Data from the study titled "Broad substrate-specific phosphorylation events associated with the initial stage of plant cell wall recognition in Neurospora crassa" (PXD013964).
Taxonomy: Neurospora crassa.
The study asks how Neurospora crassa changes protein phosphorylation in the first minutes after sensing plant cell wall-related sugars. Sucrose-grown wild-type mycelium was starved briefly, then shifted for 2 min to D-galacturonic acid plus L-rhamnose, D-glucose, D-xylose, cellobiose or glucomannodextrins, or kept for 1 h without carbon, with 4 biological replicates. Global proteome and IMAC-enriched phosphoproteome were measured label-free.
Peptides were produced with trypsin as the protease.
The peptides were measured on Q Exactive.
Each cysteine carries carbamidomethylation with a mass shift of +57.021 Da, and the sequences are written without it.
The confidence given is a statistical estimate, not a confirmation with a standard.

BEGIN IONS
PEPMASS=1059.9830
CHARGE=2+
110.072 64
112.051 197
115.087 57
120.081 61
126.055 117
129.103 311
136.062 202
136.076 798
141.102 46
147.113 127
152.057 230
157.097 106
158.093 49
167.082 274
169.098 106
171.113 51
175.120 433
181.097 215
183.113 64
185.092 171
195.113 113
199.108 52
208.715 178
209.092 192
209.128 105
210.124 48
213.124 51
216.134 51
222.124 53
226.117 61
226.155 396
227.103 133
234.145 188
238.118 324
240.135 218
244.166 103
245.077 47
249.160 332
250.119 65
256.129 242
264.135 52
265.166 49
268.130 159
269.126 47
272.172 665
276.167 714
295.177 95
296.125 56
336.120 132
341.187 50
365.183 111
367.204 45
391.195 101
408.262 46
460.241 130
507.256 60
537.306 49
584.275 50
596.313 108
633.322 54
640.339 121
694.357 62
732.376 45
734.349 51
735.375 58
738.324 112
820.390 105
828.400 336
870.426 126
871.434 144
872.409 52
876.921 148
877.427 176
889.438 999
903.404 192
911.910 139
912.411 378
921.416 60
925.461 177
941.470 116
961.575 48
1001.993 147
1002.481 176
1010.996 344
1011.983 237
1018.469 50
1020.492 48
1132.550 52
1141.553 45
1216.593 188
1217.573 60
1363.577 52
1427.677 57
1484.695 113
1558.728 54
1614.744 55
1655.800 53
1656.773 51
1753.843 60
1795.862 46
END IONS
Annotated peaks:
| m/z | ion |
|---|---|
| 175.12 | y1 +R |
| 507.26 | y5 |
| 889.44 | y9 |
| 1018.47 | y10 +E |
| 1216.59 | y12 +PT |
| 1427.68 | y14 +PN |
| 1484.70 | y15 +G |
| 226.16 | b2 +KP |
| 903.40 | b8 |
| 158.09 | y1-NH3 |
| 871.43 | y9-H2O |
| 872.41 | y9-NH3 |
| 734.35 | y15-NH3++ |
| 1795.86 | y18-H3PO4 |
| 209.13 | b2-NH3 |
| 295.18 | b3-H3PO4 |
| 408.26 | b4-H3PO4 |
| 537.31 | b5-H3PO4 |
| 1132.55 | b11-H3PO4 |
| 1011.00 | prec-H3PO4++ |
| 269.13 | int. GPN |
First choice: KPS[+79.9663]IEGPNPTEPPSTSASSR
Est. probability: 0.90
Modified residues: phosphorylation on S3
Matched intensity: 24%
Bonds covered: 8 of 19
Taxon: Neurospora crassa
Neutral mass: 2117.951 Da